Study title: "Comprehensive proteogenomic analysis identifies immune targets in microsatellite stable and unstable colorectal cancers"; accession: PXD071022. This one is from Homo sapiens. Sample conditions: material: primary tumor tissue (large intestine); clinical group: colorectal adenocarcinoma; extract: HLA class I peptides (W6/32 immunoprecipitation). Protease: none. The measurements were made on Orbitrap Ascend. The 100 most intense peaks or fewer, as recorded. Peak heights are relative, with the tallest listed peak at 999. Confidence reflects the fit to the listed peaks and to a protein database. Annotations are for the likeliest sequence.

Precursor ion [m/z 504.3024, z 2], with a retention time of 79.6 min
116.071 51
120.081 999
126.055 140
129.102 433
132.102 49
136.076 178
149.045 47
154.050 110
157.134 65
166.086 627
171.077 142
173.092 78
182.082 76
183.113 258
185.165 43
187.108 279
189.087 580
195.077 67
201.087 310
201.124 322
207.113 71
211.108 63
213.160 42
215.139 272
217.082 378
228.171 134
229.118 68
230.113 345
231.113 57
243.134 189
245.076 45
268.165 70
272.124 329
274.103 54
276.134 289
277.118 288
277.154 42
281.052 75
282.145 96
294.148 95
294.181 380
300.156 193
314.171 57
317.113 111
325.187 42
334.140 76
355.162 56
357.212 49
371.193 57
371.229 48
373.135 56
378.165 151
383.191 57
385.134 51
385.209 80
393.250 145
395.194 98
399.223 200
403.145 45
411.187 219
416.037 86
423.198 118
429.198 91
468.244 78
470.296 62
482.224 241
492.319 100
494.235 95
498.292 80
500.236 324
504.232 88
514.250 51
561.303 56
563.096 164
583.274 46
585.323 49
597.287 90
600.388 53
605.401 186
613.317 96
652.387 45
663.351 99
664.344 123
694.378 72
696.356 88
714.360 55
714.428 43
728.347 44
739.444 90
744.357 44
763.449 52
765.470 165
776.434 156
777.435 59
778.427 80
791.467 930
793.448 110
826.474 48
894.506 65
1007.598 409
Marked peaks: {"120.081": "imm. F", "166.086": "y1", "215.139": "a2", "243.134": "b2", "277.154": "y2-NH3", "294.181": "y2", "652.387": "y5", "714.428": "b6", "765.470": "y6", "894.506": "y7", "1007.598": "precursor"}
Peptide call: IELKVMKF [98%]
Precursor mass error: +1.7 ppm; Explained intensity: 22%; Bonds covered: 5 of 7; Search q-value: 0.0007; Protein: U2 snRNP-associated SURP motif-containing protein (U2SURP, O15042); Position in protein: 847-854; Taxon: Homo sapiens; Precursor neutral mass: 1006.590 Da
Probable second peptide in the scan: EVAEAITQF (2+), giving b2 229.118, y2 294.148, b3 300.156, y3 395.194, b4 429.198, b5 500.236, b6 613.317